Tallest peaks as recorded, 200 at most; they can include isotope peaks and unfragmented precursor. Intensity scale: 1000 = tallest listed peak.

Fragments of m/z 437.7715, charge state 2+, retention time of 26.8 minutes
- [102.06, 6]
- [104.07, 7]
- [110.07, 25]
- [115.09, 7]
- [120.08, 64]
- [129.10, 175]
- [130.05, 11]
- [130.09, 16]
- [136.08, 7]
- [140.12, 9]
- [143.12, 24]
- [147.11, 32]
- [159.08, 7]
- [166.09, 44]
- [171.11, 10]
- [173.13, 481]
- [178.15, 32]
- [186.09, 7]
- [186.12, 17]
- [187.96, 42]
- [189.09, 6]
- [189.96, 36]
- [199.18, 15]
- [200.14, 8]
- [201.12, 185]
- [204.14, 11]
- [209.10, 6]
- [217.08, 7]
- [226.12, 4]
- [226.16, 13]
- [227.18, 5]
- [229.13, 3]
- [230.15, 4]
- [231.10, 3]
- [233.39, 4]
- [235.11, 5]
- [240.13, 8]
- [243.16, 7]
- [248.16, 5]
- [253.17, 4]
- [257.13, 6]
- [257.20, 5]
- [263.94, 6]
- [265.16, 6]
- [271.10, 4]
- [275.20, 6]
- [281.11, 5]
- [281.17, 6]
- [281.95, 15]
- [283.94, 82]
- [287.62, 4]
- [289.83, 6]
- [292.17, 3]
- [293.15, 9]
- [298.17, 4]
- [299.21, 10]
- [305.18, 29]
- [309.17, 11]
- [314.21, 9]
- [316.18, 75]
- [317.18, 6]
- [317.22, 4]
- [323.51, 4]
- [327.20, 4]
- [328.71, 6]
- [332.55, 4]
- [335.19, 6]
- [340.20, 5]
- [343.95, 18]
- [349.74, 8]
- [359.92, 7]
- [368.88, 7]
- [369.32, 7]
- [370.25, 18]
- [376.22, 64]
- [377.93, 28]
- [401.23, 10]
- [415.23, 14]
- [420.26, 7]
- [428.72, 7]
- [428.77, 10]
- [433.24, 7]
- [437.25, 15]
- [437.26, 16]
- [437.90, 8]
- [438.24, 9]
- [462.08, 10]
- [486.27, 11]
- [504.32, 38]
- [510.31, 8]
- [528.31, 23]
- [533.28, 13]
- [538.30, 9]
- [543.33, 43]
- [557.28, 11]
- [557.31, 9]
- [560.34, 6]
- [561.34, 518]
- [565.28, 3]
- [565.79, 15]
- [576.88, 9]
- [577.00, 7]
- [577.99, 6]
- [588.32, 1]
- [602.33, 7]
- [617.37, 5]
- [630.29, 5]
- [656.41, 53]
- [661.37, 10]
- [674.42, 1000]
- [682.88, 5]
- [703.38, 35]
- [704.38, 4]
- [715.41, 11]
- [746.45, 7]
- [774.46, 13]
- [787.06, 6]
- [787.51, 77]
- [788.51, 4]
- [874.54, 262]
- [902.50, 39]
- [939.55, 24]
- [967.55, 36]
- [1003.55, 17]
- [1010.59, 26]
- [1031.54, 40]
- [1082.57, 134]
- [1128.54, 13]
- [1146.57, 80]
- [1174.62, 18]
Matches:
1. SLIGKAGTK	98%
Elemental formula: C38H71N11O12
Bond coverage: 8 of 8
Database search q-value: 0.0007
Protein: Poly(rC)-binding protein 4 (PCBP4, P57723)
Precursor neutral mass: 873.528 Da
Stretches of unproven order: none
Peak assignments: 674.42 y7, 561.34 y6, 173.13 a2, 874.54 p, 201.12 b2, 129.10 y1-H2O, 787.51 y8, 376.22 y4, 656.41 y7-H2O, 543.33 y6-H2O, 504.32 y5, 147.11 y1, 305.18 y3, 143.12 int. IG-CO, 370.25 int. IGKA, 186.12 int. GK, 130.09 y1-NH3, 199.18 int. LI-CO, 171.11 int. IG, 299.21 int. IGK, 428.77 p-H2O++, 314.21 b3, 200.14 int. KA, 159.08 int. GT, 328.71 y7-H2O++, 281.17 y6++, 248.16 y2, 227.18 int. LI, 230.15 y2-H2O, 788.51 y8 M+1

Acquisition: Taxon: Homo sapiens. Immunopeptidomics of the human ECN90 beta-cell line, resting or exposed to interferon-alpha, to see how the cytokine changes the HLA class I peptide repertoire. Only interferon-alpha-treated runs are present in this subset, with biological replicates split into odd and even HPLC fractions. The sample: strain: ECN90 beta-cell line; material: pancreatic beta cells; treatment: interferon-alpha; fraction: odd HPLC fractions pool. A protease was not used on the sample before the peptides were measured. Acquired on Q Exactive HF.